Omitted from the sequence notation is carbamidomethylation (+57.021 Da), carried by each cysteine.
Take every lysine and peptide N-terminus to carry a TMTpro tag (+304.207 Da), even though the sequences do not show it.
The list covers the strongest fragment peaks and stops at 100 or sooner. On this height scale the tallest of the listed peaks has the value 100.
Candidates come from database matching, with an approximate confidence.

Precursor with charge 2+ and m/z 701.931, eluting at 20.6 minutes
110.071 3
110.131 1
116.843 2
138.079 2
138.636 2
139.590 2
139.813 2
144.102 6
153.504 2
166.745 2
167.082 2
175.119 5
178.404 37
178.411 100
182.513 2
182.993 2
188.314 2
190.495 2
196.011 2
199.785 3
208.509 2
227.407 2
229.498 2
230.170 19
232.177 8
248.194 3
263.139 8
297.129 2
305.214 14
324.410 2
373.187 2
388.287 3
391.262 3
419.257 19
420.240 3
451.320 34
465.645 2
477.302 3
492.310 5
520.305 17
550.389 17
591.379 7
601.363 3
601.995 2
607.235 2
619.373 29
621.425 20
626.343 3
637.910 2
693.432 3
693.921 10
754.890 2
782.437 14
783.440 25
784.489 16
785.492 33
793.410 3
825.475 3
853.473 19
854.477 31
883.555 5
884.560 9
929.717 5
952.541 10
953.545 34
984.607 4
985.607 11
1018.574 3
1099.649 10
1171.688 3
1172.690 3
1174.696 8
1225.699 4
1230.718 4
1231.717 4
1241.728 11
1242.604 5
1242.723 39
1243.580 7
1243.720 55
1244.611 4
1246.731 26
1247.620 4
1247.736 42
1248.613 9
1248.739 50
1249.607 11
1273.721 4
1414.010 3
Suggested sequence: NTVYAVK (firm)
Mods: only the fixed ones
Formula: C52[13C]14H109N11[15N]4O17
Monoisotopic mass: 1401.8477 Da
Explained intensity: 25%
Taxon: Homo sapiens
Residues the ladder does not order: none
Peaks accounted for: y1 451.320, b3 619.373, y3 621.425, b5 853.473, b1 419.257, b2 520.305, y2 550.389, y4 784.489, b4 782.437, cleaved tag 305.214, b6 952.541, a3 591.379, y5 883.555, a2 492.310, y6 984.607, a5 825.475, a1 391.262, b3-H2O 601.363

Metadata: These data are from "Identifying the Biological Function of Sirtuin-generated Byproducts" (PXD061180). The sample was taken from Homo sapiens. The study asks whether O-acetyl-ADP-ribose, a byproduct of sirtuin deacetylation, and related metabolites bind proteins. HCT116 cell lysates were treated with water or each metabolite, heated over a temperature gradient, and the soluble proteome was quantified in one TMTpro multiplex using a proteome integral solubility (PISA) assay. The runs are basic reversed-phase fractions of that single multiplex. Sample conditions: strain: HCT116; material: cell lysate; extract: soluble fraction after 48-58 °C heat gradient; multiplexed treatments: water control, O-acetyl-ADP-ribose, ADP-ribose, nicotinamide, NAD, AMP (1 mM each). Digestion enzyme: trypsin. For these measurements the instrument was Orbitrap Fusion Lumos and fragmentation was done by HCD.